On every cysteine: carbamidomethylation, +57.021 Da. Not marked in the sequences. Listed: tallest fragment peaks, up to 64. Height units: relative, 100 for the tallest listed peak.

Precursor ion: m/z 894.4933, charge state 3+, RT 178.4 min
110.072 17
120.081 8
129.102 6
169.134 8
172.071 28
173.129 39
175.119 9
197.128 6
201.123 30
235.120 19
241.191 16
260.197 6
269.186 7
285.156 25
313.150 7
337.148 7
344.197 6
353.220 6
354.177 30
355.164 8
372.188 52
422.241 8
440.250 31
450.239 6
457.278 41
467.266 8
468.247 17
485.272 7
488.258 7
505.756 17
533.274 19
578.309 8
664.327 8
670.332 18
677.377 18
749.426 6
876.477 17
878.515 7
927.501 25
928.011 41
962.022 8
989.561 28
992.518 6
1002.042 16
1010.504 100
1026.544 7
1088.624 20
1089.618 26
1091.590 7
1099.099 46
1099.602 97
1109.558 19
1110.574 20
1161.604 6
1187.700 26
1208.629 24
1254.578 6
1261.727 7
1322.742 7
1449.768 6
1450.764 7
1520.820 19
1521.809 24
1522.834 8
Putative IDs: {"SLNGLPVFPHVAQIVVPTAAHWAEK": "90%"}
Modifications: none
Calculated monoisotopic mass: 2680.4489 Da
Precursor mass error: +3.4 ppm
Matched intensity: 68%
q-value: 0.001
From protein: Stress-related protein (SHCRBa_098_E22_R_280, A0A059Q297)
Order taken from the database: S1-L2, N3-G4, P6-F8, P9-V11, Q13-I14, P17-A20, W22-K25
Peaks accounted for:
1010.504,y_9+
1099.602,y_20++ isotope
372.188,b_4+
1099.099,y_20++
928.011,y_17++ isotope
457.278,a_5+
173.129,a_2+
201.123,b_2+
354.177,b_4-H2O+
172.071,int. NG
927.501,y_17++
285.156,int. LNG
1208.629,y_11+
1520.820,y_14+
235.120,int. PH
533.274,y_4+
677.377,int. PVFPHV
670.332,y_5+
505.756,y_9++
468.247,b_5-NH3+
110.072,immonium H
355.164,b_4-NH3+
467.266,b_5-H2O+
169.134,int. PV-CO
120.081,immonium F
578.309,int. PVFPH
485.272,b_5+
1450.764,y_13+ isotope
129.102,y_1-H2O+
344.197,int. PVF
197.128,int. PV
992.518,y_18-NH3++
1449.768,y_13+

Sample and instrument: Enzymatic digestion was performed using trypsin. The peptides were measured on Q Exactive.